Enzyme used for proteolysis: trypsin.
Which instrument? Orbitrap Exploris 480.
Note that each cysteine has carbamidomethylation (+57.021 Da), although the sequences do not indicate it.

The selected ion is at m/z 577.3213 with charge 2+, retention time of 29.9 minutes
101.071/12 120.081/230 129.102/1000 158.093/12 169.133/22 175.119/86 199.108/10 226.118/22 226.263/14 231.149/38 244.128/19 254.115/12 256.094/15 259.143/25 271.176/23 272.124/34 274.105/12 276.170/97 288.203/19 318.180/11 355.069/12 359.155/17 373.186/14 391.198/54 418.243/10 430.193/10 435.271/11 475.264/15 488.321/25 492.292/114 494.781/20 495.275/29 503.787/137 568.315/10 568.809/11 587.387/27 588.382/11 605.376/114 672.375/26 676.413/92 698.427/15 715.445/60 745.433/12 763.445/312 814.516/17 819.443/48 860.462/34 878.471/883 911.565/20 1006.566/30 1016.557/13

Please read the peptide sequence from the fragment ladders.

The neutral mass is 1152.628 Da for the 2+ precursor at m/z 577.3213.

From a start of water plus a proton (19.018), the y ions read from the C-terminal end:
y1 175.119: +156.101 = R
y2 288.203: +113.084 = L/I
y3 435.271: +147.068 = F
y4 492.292: +57.021 = G
y5 605.376: +113.084 = L/I
y6 676.413: +71.037 = A
y7 763.445: +87.032 = S
y8 878.471: +115.026 = D
y9 1006.566: +128.095 = K
Gap between the last y ion and the whole peptide (MH+): 147.07 = F

b fragments, read from the N-terminus, starting with one proton (1.007):
b2 276.170: +275.163 = possibly F + K (order not shown)
b3 391.198: +115.028 = D

Sequence matched: FKDSALGFLR (theoretical mass 1152.629 Da). The mass differences alone cannot distinguish L from I.

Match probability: 99%
Peaks accounted for:
y8	878.471
y7	763.445
imm(F)	120.081
y9^2	503.787
y4	492.292
y5	605.376
b2	276.170
y6	676.413
y1	175.119
b3	391.198
y8-H2O	860.462
y9	1006.566
y9-NH3^2	495.275
b2-NH3	259.143
y2-NH3	271.176
y9-H2O^2	494.781
int(KD)	244.128
y2	288.203
int(DSA-H2O)	256.094
y4-NH3	475.264
b3-H2O	373.186
int(DSA)	274.105
y7-H2O	745.433
y1-NH3	158.093
y3	435.271
int(LGF)	318.180
p-NH3^2	568.809
p-H2O^2	568.315
y3-NH3	418.243